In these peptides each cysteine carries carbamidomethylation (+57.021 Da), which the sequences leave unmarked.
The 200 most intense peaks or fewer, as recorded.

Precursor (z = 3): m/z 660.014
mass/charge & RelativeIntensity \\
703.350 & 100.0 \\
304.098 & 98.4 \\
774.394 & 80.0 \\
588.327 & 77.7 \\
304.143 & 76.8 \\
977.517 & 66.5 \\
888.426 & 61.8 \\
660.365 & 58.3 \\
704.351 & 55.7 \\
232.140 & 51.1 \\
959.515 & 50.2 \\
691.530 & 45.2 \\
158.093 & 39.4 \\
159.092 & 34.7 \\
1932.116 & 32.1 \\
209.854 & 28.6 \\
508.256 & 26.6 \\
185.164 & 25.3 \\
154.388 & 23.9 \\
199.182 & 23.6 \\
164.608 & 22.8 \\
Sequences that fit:
1. EAIGHWLGLLNAN(deam)GWIGR: probable
Mods: deamidation on N13; Theoretical neutral mass: 1977.0221 Da; Bond coverage: 7 of 17; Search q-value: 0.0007; Protein match: Mannosyl-oligosaccharide glucosidase (MOGS, A0A3Q1M9D9); Residues: 471-488; Taxon: Bos taurus; Stretches of unproven order: E1-H5, W6-L9, G14-I16, G17-R18
Peak assignments:
ion	m/z
y1-17	158.093
Imm-W	159.092
y2	232.140
b5	508.256
y5	588.327
y6	703.350
y6+i	704.351
y7	774.394
y8	888.426
b9-18	959.515
b9	977.517

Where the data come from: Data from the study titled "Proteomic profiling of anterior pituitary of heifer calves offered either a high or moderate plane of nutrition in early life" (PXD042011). Sample species: Bos taurus. Sample conditions: material: anterior pituitary; time: 21 weeks of age. Protease: trypsin. Spectra from Q Exactive HF, fragmentation method HCD.